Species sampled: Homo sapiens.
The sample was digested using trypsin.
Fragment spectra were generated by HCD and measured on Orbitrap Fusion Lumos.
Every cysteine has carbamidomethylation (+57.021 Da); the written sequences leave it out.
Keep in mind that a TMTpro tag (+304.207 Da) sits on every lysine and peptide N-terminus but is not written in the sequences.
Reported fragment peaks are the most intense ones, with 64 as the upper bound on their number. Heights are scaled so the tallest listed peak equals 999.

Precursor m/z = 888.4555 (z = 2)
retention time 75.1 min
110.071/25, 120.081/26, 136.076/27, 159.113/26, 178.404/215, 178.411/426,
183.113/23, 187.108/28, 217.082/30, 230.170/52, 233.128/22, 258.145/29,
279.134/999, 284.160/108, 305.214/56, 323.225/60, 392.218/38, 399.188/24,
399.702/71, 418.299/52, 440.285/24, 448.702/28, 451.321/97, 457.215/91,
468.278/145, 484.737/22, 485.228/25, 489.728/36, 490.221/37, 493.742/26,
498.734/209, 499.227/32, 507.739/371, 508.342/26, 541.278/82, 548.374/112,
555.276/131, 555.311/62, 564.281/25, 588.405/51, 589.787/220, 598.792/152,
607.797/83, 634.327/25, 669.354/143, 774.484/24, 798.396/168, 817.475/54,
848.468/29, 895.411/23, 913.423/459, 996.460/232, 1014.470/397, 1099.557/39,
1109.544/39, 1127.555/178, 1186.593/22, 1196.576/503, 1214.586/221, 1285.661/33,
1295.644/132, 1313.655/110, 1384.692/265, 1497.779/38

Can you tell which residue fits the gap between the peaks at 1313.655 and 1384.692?
The gap is 71.037, which matches alanine (A), residue mass 71.037.

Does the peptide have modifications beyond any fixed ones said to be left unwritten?
No, nothing to report.

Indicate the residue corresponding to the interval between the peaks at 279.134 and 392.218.
Difference 113.084, in line with leucine or isoleucine (L/I) (residue mass 113.084).

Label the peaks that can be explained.
279.13 is y2, 1196.58 is b8-H2O, 913.42 is b5, 1014.47 is b6, 1384.69 is b10, 996.46 is b6-H2O, 1214.59 is b8, 1127.56 is b7, 798.40 is b4, 468.28 is b1, 669.35 is b3, 1295.64 is b9-H2O, 1313.66 is b9, 555.31 is b2, 305.21 is whole tag, 1099.56 is a7, 1109.54 is b7-H2O, 392.22 is y3, 1497.78 is b11, 1285.66 is a9, 217.08 is internal-DT, 258.15 is internal-SVA, 187.11 is internal-SV, 136.08 is Y immonium, 159.11 is internal-SV-CO, 440.29 is a1, 895.41 is b5-H2O, 1186.59 is a8

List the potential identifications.
YSNEDTLSVALPY, 99%

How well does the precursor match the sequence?
We calculate m/z 888.4548, so the error is +0.8 ppm.

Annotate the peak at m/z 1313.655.
Peak m/z 1313.655 -> b9: the first 9 residues (YSNEDTLSV), charge 1+.